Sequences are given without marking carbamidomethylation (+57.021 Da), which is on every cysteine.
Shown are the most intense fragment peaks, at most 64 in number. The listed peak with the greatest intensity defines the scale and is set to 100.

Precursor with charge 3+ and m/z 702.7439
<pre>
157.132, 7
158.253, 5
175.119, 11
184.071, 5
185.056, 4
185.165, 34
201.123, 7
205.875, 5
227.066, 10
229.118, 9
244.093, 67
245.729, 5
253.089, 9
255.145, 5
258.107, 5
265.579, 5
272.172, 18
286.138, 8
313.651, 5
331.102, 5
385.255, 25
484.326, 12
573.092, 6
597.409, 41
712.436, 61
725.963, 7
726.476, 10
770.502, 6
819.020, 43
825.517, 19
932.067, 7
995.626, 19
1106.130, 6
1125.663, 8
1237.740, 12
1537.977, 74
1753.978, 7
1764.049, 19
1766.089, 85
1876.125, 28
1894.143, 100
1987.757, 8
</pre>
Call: DQVGDLLKLEGLIDLVIPR
Posterior probability: 99%
PTMs: none
Molecular formula: C95H164N24O29
Precursor mass error: +0.1 ppm
Matched intensity: 40%
Bonds covered: 11 of 18
From protein: Uncharacterized protein (NEMVEDRAFT_v1g112267, A7SBH3)
Taxon: Nematostella vectensis
Marked peaks: 175.12 y1, 272.17 y2, 385.26 y3, 484.33 y4, 597.41 y5, 712.44 y6, 825.52 y7, 995.63 y9, 1237.74 y11, 1764.05 y16, 932.07 y17(2+), 244.09 b2, 255.15 y2-NH3, 227.07 b2-NH3, 286.14 int. GDL

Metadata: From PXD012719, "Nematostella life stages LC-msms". The sample under study is from Nematostella vectensis. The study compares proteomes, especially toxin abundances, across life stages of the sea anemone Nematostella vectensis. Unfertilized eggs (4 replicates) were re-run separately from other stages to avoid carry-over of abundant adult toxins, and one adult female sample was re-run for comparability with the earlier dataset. The proteins underwent trypsin digestion. Data acquired on Q Exactive. Note that fragments of known charge are reported as if singly charged.